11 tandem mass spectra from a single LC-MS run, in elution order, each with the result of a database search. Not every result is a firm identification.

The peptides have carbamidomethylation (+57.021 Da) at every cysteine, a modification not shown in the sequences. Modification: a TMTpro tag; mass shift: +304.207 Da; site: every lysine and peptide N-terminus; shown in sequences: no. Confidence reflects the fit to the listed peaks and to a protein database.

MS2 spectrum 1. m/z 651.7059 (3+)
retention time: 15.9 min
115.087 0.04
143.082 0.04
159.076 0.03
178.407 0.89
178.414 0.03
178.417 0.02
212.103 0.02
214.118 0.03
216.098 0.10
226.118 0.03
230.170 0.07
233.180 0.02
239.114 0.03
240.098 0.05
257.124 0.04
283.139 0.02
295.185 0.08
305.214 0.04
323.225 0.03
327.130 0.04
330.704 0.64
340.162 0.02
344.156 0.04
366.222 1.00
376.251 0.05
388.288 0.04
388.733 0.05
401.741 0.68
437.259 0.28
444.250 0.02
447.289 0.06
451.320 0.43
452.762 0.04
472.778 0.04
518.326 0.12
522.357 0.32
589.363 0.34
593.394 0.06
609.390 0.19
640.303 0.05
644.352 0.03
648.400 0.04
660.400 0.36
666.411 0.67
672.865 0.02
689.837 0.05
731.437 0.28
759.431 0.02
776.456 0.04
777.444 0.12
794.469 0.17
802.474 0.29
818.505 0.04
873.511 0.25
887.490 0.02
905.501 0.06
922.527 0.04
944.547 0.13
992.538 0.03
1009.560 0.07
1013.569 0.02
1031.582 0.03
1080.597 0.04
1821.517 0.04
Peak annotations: {"int(AA-28)": 115.087, "int(AA)": 143.082, "int(AS)": 159.076, "int(AAA)": 214.118, "int(SQ)": 216.098, "int(QQ)": 257.124, "intact tag": 305.214, "int(SQQ)": 344.156, "b(1)": 376.251, "y(5)-18^2": 388.733, "b(2)": 447.289, "y(1)": 451.320, "y(6)-18^2": 452.762, "b(3)": 518.326, "y(2)": 522.357, "b(4)": 589.363, "y(3)": 609.390, "y(4)-18": 648.400, "b(5)": 660.400, "y(4)": 666.411, "b(6)": 731.437, "y(5)-18": 776.456, "y(5)-17": 777.444, "y(5)": 794.469, "b(7)": 802.474, "b(8)": 873.511, "y(6)-17": 905.501, "y(6)": 922.527, "b(9)": 944.547, "y(7)-17": 992.538, "y(7)": 1009.560, "b(10)-18": 1013.569, "b(10)": 1031.582, "y(8)": 1080.597}
Leading candidate: AAAAAAAAASQQGSAK
Match probability: 0.99
Mods: only the fixed ones; Calculated monoisotopic mass: 1952.0936 Da; Error: +1.1 ppm; Cleavage: one end was not made by the enzyme

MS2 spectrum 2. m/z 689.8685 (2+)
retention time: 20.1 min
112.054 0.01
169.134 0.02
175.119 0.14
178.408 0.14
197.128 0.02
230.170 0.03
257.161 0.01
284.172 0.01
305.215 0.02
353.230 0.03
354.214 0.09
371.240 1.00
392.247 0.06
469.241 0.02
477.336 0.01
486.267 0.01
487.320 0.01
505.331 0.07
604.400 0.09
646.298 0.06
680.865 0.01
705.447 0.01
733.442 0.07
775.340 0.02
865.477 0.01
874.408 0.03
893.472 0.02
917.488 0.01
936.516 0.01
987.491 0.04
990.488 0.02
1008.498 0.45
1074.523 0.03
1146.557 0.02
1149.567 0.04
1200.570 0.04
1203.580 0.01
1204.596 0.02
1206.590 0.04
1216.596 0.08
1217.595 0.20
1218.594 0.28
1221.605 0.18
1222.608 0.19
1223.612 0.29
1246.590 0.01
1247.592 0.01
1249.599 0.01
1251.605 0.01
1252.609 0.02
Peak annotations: {"int(PV-28)": 169.134, "y(1)": 175.119, "int(PV)": 197.128, "y(2)-17": 257.161, "intact tag": 305.215, "y(3)-18": 353.230, "y(3)-17": 354.214, "y(3)": 371.240, "b(1)": 392.247, "y(4)-17": 469.241, "a(2)": 477.336, "y(4)": 486.267, "b(2)-18": 487.320, "b(2)": 505.331, "b(3)": 604.400, "y(5)": 646.298, "prec-18^2": 680.865, "a(4)": 705.447, "b(4)": 733.442, "y(6)": 775.340, "a(5)": 865.477, "y(7)": 874.408, "b(5)": 893.472, "y(8)": 987.491, "b(6)-18": 990.488, "b(6)": 1008.498}
Leading candidate: SIVECDPVR
Match probability: 0.99
Mods: only the fixed ones; Calculated monoisotopic mass: 1377.7247 Da; Error: -1.6 ppm; Cleavage: one end was not made by the enzyme

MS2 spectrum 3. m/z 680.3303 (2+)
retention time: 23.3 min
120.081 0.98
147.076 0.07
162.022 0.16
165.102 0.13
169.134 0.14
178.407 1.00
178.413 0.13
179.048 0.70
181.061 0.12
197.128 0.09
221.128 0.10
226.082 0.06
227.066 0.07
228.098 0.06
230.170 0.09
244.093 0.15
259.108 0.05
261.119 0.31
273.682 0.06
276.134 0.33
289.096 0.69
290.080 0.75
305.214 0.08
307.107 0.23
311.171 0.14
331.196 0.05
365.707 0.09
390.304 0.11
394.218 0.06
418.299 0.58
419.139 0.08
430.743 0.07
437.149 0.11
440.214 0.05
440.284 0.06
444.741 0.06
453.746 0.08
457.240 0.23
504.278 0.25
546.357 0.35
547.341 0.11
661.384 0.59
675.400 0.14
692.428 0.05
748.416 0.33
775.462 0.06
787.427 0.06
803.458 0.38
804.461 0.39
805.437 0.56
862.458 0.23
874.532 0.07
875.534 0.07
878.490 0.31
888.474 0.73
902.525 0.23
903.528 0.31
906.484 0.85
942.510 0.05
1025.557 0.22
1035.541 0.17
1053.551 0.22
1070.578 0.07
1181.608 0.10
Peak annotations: {"imm. F": 120.081, "y(1)": 179.048, "int(QD)": 244.093, "int(FQ)": 276.134, "y(2)-18": 289.096, "y(2)-17": 290.080, "intact tag": 305.214, "y(2)": 307.107, "a(1)": 390.304, "b(1)": 418.299, "y(3)-17": 437.149, "b(2)": 546.357, "b(3)": 661.384, "b(4)": 748.416, "b(5)-18": 787.427, "b(5)": 805.437, "a(6)": 878.490, "b(6)-18": 888.474, "b(6)": 906.484, "a(7)": 1025.557, "b(7)-18": 1035.541, "b(7)": 1053.551, "b(8)": 1181.608}
Leading candidate: LQDSGTFQC
Match probability: 0.99
Mods: only the fixed ones; Calculated monoisotopic mass: 1358.6461 Da; Error: -0.0 ppm; Cleavage: one end was not made by the enzyme

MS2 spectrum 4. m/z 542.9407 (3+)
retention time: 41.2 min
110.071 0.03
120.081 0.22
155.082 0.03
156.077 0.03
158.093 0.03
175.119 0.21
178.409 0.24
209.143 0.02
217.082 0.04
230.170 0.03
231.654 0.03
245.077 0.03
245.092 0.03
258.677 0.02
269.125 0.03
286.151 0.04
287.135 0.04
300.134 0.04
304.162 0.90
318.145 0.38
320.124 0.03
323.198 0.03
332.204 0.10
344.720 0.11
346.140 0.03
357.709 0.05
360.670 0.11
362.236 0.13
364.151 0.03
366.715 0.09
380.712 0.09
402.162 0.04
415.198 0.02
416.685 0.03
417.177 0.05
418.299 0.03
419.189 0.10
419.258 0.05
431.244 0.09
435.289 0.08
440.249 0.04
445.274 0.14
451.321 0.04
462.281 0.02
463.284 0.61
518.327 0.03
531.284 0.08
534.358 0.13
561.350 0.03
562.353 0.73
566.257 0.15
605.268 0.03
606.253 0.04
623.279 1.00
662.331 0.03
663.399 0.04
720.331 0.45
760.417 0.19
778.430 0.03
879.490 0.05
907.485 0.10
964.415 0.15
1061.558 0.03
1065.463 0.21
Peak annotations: {"imm. F": 120.081, "int(PG)": 155.082, "y(1)-17": 158.093, "y(1)": 175.119, "int(DE-28)": 217.082, "int(DE)": 245.077, "int(D(-18.01)F)": 245.092, "y(2)-18": 286.151, "y(2)-17": 287.135, "y(2)": 304.162, "int(GFD)": 320.124, "int(TD(-18.01)F)": 346.140, "y(6)^2": 360.670, "b(1)": 362.236, "y(3)-17": 402.162, "int(PGFD)": 417.177, "y(3)": 419.189, "a(2)": 435.289, "b(2)-18": 445.274, "b(2)": 463.284, "a(3)": 534.358, "b(3)": 562.353, "y(4)": 566.257, "y(5)-18": 605.268, "y(5)-17": 606.253, "y(5)": 623.279, "b(4)": 663.399, "y(6)": 720.331, "b(5)": 760.417, "a(6)": 879.490, "b(6)": 907.485, "y(8)": 964.415, "b(8)": 1061.558, "y(9)": 1065.463}
Leading candidate: GTVTD(-18.01)FPGFDER
Match probability: 0.90
Mods: dehydration on D5; Calculated monoisotopic mass: 1625.8010 Da; Error: -0.5 ppm

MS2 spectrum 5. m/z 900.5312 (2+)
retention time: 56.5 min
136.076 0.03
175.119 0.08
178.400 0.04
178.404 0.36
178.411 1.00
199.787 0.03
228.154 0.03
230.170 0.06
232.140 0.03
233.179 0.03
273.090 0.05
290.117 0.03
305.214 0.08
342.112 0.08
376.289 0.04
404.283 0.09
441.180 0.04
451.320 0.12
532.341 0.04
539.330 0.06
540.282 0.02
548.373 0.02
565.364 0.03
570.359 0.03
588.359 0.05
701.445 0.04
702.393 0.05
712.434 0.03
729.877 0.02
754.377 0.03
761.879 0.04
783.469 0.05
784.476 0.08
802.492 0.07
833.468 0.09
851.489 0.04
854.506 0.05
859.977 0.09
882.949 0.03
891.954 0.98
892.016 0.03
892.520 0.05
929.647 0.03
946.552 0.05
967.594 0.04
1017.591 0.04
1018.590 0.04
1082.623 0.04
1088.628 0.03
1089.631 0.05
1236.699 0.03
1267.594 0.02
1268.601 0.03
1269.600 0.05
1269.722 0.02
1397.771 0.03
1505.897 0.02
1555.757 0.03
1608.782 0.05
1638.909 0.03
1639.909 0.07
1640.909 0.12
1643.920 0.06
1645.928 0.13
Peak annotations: {"intact tag": 305.214, "a(1)": 376.289, "b(1)": 404.283, "y(1)": 451.320, "b(2)": 532.341, "y(2)": 565.364, "y(3)": 712.434, "y(4)": 783.469, "b(5)": 833.468, "y(5)": 854.506, "prec-17^2": 892.016, "prec-17^2+i": 892.520, "b(6)": 946.552, "y(6)": 967.594, "b(7)": 1017.591, "b(7)+i": 1018.590, "y(7)": 1082.623, "b(8)": 1088.628}
Leading candidate: VQSVDIAAFNK
Match probability: 0.90
Mods: only the fixed ones; Calculated monoisotopic mass: 1799.0438 Da; Error: +2.2 ppm; Cleavage: one end was not made by the enzyme

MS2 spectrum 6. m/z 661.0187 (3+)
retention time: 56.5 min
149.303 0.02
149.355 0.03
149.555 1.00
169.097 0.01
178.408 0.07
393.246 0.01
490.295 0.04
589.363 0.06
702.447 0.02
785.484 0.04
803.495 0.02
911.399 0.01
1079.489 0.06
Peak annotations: {"b(2)": 490.295, "b(3)": 589.363, "b(4)": 702.447, "b(5)-18": 785.484, "b(5)": 803.495, "y(7)": 911.399, "y(9)": 1079.489}
Leading candidate: NAVITVPAYFND(-18.01)SQR
Match probability: 0.20
Not ruled out: NAVITVPAYFNDS(-18.01)QR (confidence 0.15)

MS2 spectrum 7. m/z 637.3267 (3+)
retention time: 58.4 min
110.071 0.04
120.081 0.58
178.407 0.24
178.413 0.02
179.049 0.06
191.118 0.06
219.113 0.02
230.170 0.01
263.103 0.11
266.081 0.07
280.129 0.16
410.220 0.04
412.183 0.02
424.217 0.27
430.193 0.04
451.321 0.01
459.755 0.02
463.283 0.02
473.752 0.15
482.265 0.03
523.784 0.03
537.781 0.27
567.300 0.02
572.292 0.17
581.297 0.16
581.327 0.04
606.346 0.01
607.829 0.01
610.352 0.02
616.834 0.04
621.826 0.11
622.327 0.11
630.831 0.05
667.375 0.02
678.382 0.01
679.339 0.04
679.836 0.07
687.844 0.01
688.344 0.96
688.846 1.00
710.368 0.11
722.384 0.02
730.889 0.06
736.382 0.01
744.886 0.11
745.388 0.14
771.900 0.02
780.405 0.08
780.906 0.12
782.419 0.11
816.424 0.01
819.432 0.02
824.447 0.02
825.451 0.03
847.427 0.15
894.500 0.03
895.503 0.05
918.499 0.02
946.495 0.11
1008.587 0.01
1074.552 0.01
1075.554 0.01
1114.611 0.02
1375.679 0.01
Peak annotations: {"imm. H": 110.071, "imm. F": 120.081, "int(AF-28)": 191.118, "int(AF)": 219.113, "y(2)-17": 263.103, "y(2)": 280.129, "b(4)^2": 424.217, "int(QSVD)": 430.193, "b(5)^2": 473.752, "b(6)^2": 537.781, "b(7)-18^2": 572.292, "b(7)^2": 581.297, "b(2)": 581.327, "b(8)-18^2": 621.826, "b(8)-18^2+i": 622.327, "b(8)^2": 630.831, "b(9)-18^2": 679.339, "b(9)-17^2": 679.836, "b(9)^2": 688.344, "b(9)^2+i": 688.846, "b(3)": 710.368, "b(10)^2": 744.886, "b(10)^2+i": 745.388, "b(11)^2": 780.405, "b(11)^2+i": 780.906, "a(4)": 819.432, "b(4)": 847.427, "a(5)": 918.499, "b(5)": 946.495, "b(6)": 1074.552, "b(6)+i": 1075.554, "b(9)": 1375.679}
Leading candidate: FEEHVQSVDIAAFN
Match probability: 0.99
Mods: only the fixed ones; Calculated monoisotopic mass: 1908.9542 Da; Error: +2.1 ppm; Cleavage: one end was not made by the enzyme

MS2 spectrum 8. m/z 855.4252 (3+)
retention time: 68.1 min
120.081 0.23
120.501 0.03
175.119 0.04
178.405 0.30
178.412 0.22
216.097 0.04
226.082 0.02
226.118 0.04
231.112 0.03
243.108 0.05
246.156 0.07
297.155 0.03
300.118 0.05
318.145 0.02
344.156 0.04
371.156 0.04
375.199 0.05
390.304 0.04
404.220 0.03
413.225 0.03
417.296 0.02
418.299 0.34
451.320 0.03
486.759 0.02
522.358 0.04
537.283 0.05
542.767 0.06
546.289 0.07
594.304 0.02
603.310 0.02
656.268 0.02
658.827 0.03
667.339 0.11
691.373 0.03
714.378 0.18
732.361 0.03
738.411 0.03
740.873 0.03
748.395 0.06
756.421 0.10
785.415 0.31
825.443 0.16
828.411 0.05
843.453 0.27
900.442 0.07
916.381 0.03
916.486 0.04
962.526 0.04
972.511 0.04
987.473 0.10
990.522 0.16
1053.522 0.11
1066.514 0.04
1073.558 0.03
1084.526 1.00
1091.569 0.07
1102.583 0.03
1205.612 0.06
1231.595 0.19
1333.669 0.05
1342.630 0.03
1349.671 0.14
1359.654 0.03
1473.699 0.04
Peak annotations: {"imm. F": 120.081, "y(1)": 175.119, "int(TN)": 216.097, "int(NQ)": 243.108, "y(2)": 246.156, "int(PSD)": 300.118, "int(TNQ)": 344.156, "int(PSDA)": 371.156, "y(3)": 375.199, "a(1)": 390.304, "b(1)": 418.299, "y(10)^2": 542.767, "y(6)": 714.378, "b(5)-18": 738.411, "b(5)": 756.421, "y(7)": 785.415, "b(6)-18": 825.443, "b(6)": 843.453, "y(8)": 900.442, "a(7)": 962.526, "b(7)-18": 972.511, "y(9)": 987.473, "b(7)": 990.522, "y(10)-18": 1066.514, "b(8)-18": 1073.558, "y(10)": 1084.526, "b(8)": 1091.569, "b(9)": 1205.612, "y(11)": 1231.595, "b(10)": 1333.669, "y(12)-17": 1342.630, "y(12)": 1359.654, "y(13)": 1473.699}
Leading candidate: LPD(-18.01)GSSFTNQFPSDAPLEEAR
Match probability: 0.50
Not ruled out: LPDGS(-18.01)SFTNQFPSDAPLEEAR (confidence 0.35)

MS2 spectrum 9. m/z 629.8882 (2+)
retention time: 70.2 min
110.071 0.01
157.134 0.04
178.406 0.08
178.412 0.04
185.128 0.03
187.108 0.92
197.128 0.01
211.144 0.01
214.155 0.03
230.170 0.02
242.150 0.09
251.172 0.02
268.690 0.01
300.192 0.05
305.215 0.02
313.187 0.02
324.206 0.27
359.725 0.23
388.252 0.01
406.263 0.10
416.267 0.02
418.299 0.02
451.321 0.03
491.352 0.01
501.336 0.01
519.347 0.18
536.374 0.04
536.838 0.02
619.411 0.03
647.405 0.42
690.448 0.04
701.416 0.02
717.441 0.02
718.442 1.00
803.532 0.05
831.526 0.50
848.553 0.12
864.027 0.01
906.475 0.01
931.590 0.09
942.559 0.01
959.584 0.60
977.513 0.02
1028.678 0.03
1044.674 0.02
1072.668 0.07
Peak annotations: {"int(AL-28)": 157.134, "int(AL)": 185.128, "y(2)": 187.108, "int(IP)": 211.144, "int(LQ-28)": 214.155, "int(LQ)": 242.150, "y(3)": 300.192, "intact tag": 305.215, "int(LQA)": 313.187, "b(1)": 406.263, "a(2)": 491.352, "b(2)-18": 501.336, "b(2)": 519.347, "a(3)": 619.411, "b(3)": 647.405, "a(4)": 690.448, "b(4)-17": 701.416, "b(4)": 718.442, "a(5)": 803.532, "b(5)": 831.526, "a(6)": 931.590, "b(6)-17": 942.559, "b(6)": 959.584, "a(7)": 1044.674, "b(7)": 1072.668}
Leading candidate: TLQALQIPA
Match probability: 0.99
Mods: only the fixed ones; Calculated monoisotopic mass: 1257.7617 Da; Error: +0.1 ppm; Cleavage: one end was not made by the enzyme

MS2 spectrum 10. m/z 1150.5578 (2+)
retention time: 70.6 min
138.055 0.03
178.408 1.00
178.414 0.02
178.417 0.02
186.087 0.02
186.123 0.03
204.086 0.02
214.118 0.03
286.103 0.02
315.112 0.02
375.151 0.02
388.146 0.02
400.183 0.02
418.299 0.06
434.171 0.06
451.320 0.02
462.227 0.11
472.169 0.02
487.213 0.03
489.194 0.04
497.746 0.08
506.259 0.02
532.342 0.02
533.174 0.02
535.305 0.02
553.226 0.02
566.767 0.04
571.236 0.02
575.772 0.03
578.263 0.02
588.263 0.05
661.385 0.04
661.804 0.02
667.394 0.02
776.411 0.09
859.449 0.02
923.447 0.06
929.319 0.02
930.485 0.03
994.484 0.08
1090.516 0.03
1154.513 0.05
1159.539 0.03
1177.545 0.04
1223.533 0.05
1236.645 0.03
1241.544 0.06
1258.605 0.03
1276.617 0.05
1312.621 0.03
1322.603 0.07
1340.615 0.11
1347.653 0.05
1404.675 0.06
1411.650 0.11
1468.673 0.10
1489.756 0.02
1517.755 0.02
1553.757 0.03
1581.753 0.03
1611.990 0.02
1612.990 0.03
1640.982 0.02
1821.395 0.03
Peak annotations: {"int(TSDA)": 375.151, "int(SDAN)": 388.146, "int(DANV)": 400.183, "b(1)": 418.299, "b(2)": 532.342, "b(3)": 661.385, "b(4)": 776.411, "b(5)-64": 859.449, "b(5)": 923.447, "b(6)-64": 930.485, "b(6)": 994.484, "b(7)-64": 1090.516, "b(7)": 1154.513, "b(8)-64": 1177.545, "b(8)-18": 1223.533, "b(8)": 1241.544, "b(9)-64": 1276.617, "a(9)": 1312.621, "b(9)-18": 1322.603, "b(9)": 1340.615, "b(10)-64": 1347.653, "b(11)-64": 1404.675, "b(10)": 1411.650, "b(11)": 1468.673, "b(12)-64": 1517.755, "a(12)": 1553.757, "b(12)": 1581.753}
Leading candidate: LNEDM(+15.99)ACSVAGITSDANVL
Match probability: 0.99
Mods: oxidation on M5; Calculated monoisotopic mass: 2299.0997 Da; Error: +0.6 ppm; Cleavage: one end was not made by the enzyme

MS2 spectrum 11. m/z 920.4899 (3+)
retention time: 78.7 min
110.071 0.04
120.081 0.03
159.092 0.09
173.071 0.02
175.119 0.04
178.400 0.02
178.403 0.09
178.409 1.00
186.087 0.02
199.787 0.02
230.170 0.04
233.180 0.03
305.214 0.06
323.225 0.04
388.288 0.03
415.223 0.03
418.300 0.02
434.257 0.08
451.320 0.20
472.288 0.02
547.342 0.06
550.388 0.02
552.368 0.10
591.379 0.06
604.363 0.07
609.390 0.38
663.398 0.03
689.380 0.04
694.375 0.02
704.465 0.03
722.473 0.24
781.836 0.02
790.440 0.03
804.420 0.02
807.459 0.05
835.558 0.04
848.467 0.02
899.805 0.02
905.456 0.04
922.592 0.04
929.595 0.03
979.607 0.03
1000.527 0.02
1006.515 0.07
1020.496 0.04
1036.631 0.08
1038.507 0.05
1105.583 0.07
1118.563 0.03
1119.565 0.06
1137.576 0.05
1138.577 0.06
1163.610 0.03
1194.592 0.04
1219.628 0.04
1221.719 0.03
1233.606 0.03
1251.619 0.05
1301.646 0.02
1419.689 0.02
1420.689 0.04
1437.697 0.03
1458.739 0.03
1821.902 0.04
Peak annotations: {"imm. W": 159.092, "int(GQ)": 186.087, "intact tag": 305.214, "b(1)": 434.257, "y(1)": 451.320, "b(2)": 547.342, "y(2)": 552.368, "y(3)-18": 591.379, "b(3)": 604.363, "y(3)": 609.390, "y(4)-18": 704.465, "y(4)": 722.473, "b(4)-18": 804.420, "y(5)": 835.558, "y(6)": 922.592, "y(7)": 979.607, "b(6)-18": 1020.496, "y(8)": 1036.631, "b(6)": 1038.507, "b(7)-18": 1119.565, "b(7)": 1137.576, "b(7)+i": 1138.577, "y(20)^2": 1163.610, "b(8)": 1194.592, "y(10)": 1221.719, "b(9)-18": 1233.606, "b(9)": 1251.619, "b(10)-18": 1419.689, "b(10)-18+i": 1420.689, "b(10)": 1437.697}
Leading candidate: EIGW(+31.99)TDVGGWTGQGGSILGTK
Match probability: 0.85
Mods: dioxidation on W4; Calculated monoisotopic mass: 2758.4423 Da; Error: +2.0 ppm

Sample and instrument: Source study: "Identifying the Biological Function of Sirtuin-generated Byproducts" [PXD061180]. Species: Homo sapiens. The sample: strain: HCT116; material: cell lysate; extract: soluble fraction after 48-58 °C heat gradient; multiplexed treatments: water control, O-acetyl-ADP-ribose, ADP-ribose, nicotinamide, NAD, AMP (1 mM each). For digestion, trypsin was used. MS instrument: Orbitrap Fusion Lumos | fragmentation: HCD.